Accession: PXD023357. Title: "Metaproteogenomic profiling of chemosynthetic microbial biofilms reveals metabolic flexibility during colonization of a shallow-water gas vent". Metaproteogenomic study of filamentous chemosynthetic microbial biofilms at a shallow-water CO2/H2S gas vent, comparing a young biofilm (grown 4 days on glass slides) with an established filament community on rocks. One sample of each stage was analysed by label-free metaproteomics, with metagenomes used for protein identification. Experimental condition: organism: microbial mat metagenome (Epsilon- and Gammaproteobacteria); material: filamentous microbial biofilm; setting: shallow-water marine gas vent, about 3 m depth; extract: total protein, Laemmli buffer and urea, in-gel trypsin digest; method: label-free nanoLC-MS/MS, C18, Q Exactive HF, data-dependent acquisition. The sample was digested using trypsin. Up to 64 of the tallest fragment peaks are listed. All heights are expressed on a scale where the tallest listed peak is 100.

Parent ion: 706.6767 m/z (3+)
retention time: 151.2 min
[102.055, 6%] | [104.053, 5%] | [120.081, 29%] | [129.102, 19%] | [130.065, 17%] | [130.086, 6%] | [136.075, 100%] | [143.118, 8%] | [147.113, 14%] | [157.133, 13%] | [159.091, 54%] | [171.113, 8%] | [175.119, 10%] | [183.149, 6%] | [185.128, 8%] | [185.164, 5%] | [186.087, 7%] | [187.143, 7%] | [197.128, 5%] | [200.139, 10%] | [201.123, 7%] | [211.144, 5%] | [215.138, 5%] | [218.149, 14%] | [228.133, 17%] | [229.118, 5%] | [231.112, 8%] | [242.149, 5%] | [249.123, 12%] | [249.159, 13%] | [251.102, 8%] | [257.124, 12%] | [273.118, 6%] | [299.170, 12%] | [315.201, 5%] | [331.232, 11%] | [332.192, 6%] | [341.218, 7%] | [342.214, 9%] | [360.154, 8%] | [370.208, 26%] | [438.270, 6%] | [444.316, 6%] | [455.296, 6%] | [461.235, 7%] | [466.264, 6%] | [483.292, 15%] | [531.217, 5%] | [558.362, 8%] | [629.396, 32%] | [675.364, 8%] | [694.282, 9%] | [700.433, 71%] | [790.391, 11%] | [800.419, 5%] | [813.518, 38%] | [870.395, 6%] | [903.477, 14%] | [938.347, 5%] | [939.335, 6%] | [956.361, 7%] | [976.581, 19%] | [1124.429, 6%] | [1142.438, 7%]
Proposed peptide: EFTGNYDEWYIAANLIAK, 99%
Modified residues: none
Molecular formula: C99H140N22O30
Theoretical neutral mass: 2117.0106 Da
Precursor error: -1.1 ppm
Backbone bonds with an ion: 10 of 17
Residues the ladder does not order: E1-E8
Peak labels: 102.055 = a1; 120.081 = immonium F; 129.102 = y1-H2O; 130.086 = y1-NH3; 136.075 = immonium Y; 147.113 = y1; 157.133 = internal-IA-CO; 159.091 = immonium W; 185.128 = internal-IA; 186.087 = internal-AN; 200.139 = y2-H2O; 201.123 = y2-NH3; 218.149 = y2; 228.133 = internal-NL; 249.123 = a2; 257.124 = internal-AAN; 273.118 = internal-TGN; 299.170 = internal-ANL; 315.201 = y6 2+; 331.232 = y3; 341.218 = internal-NLI; 360.154 = b3-H2O; 370.208 = internal-IAAN; 444.316 = y4; 531.217 = b5-H2O; 558.362 = y5; 629.396 = y6; 694.282 = b6-H2O; 700.433 = y7; 813.518 = y8; 938.347 = b8-H2O; 939.335 = b8-NH3; 956.361 = b8; 976.581 = y9; 1124.429 = b9-H2O; 1142.438 = b9